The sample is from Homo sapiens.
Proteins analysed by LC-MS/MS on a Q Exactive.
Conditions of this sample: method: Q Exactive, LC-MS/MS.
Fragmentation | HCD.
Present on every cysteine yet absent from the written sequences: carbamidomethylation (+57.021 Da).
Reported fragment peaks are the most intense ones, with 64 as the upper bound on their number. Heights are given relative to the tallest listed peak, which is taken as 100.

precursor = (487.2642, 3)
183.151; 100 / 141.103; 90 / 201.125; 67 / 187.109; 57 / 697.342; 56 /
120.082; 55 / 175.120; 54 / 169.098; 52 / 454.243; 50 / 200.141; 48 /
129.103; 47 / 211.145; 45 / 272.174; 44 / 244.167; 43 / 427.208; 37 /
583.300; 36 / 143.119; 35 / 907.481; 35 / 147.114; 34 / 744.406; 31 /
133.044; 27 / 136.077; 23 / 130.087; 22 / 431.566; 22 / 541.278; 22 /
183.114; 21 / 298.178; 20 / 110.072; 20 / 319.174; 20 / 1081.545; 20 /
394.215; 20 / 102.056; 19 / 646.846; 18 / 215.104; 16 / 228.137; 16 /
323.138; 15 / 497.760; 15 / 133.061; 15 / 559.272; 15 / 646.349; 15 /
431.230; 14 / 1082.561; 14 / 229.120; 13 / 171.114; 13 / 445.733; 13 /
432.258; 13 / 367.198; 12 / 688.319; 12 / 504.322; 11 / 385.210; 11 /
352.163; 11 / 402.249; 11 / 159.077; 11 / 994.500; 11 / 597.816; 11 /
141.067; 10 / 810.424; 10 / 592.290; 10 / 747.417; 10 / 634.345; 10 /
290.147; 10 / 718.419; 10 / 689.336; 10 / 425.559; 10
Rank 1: PAPLSSPLNGVHDR
How sure: very strong
Elemental formula: C63H102N20O20
Monoisotopic mass: 1458.7579 Da
Share of listed intensity explained: 38%
Cleavages seen: 11 of 13
Protein match: Beta-galactosidase (GLB1, P16278)
Species: Homo sapiens
Measured neutral mass: 1458.771 Da
Fragment ions: 141.103 a2 | 697.342 y6 | 175.120 y1 | 169.098 b2 | 454.243 y8(2+) | 427.208 y3 | 583.300 y5 | 907.481 y8 | 431.566 y12(3+) iso1 | 541.278 y10(2+) | 298.178 int(PLS) | 110.072 Imm-H | 1081.545 y10 | 646.846 y12(2+) iso1 | 497.760 y9(2+) | 646.349 y12(2+) | 431.230 y12(3+) | 445.733 y8-NH3(2+) | 385.210 int(PLSS) | 352.163 int(VHD) | 597.816 y11(2+) | 810.424 y7 | 290.147 y2